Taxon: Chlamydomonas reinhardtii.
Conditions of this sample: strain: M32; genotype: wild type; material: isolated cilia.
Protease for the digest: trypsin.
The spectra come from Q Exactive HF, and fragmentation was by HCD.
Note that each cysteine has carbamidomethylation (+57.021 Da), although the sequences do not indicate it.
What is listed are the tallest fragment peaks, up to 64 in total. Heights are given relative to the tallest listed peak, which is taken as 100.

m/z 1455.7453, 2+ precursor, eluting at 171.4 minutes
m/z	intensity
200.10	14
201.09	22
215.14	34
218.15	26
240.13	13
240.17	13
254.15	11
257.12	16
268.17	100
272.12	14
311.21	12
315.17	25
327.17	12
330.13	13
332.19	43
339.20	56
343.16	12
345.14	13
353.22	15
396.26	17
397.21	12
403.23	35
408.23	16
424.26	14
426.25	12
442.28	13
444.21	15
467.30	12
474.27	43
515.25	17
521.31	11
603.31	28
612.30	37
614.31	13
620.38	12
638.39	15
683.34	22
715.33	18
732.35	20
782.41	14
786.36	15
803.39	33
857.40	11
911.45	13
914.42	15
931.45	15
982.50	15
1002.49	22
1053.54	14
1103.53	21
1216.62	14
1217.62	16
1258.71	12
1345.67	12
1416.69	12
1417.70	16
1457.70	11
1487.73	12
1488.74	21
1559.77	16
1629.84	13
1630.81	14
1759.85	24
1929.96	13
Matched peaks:
218.15	y(2)
332.19	y(3)
403.23	y(4)
474.27	y(5)
603.31	y(6)
732.35	y(7)
803.39	y(8)
931.45	y(9)
1002.49	y(10)
1103.53	y(11)
1216.62	y(12)
1345.67	y(13)
1416.69	y(14)
1487.73	y(15)
638.39	b(6)
315.17	y(3)-NH3
715.33	y(7)-NH3
786.36	y(8)-NH3
914.42	y(9)-NH3
353.22	b(3)-H2O
521.31	b(5)-H2O
620.38	b(6)-H2O
215.14	a(2)
200.10	AQ internal
201.09	EA internal
257.12	AAN internal
268.17	PAV internal
272.12	EAA internal
330.13	AEE internal
339.20	PAVA internal
343.16	EAAA internal
345.14	ASAD internal
1217.62	y(12) isotope
1417.70	y(14) isotope
1488.74	y(15) isotope
Best candidate: ELKPAVASADAVEAAAAELTAQAEEAANAK
Est. probability: 99%
Next best: none close
Mods: none | Chemical formula: C123H204N34O47 | Calculated monoisotopic mass: 2909.4618 Da | Matched intensity: 65% | Backbone bonds with an ion: 15 of 29 | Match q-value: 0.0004 | Source protein: Flagellar radial spoke protein 3 (RSP3, P12759) | Location: 361-390 | Residues whose order the peaks leave open: E1-V6, A7-A15, A29-K30